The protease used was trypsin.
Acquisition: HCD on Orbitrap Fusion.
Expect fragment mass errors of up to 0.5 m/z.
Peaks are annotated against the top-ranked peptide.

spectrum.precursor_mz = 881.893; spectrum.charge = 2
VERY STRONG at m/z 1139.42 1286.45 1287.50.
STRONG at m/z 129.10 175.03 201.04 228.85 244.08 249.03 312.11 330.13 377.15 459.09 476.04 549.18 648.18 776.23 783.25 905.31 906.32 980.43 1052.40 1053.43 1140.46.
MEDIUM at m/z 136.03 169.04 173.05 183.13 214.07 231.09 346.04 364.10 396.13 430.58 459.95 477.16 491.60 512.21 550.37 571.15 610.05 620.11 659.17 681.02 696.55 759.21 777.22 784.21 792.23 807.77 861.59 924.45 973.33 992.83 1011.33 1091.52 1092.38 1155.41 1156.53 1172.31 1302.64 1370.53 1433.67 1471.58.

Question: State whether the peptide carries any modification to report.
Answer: Reportable modification: yes; oxidation on M4.

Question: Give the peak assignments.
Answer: 1139.42 (y(10)+); 1286.45 (y(11)+); 1052.40 (y(9)+); 1140.46 (y(10)+ isotope); 905.31 (y(8)+); 549.18 (y(5)+); 776.23 (y(7)+); 228.85 (b(2)+); 459.09 (b(4)-H2O+); 648.18 (y(6)+); 377.15 (y(3)+); 330.13 (b(3)+); 312.11 (b(3)-H2O+); 1053.43 (y(9)+ isotope); 906.32 (y(8)+ isotope); 201.04 (a(2)+); 175.03 (y(1)+); 477.16 (b(4)+); 550.37 (y(5)+ isotope); 777.22 (y(7)+ isotope); 459.95 (b(4)-H2O+ isotope); 1433.67 (y(12)+)

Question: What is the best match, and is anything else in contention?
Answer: IDTM[Oxidation]FSFEQVGDAMR - secure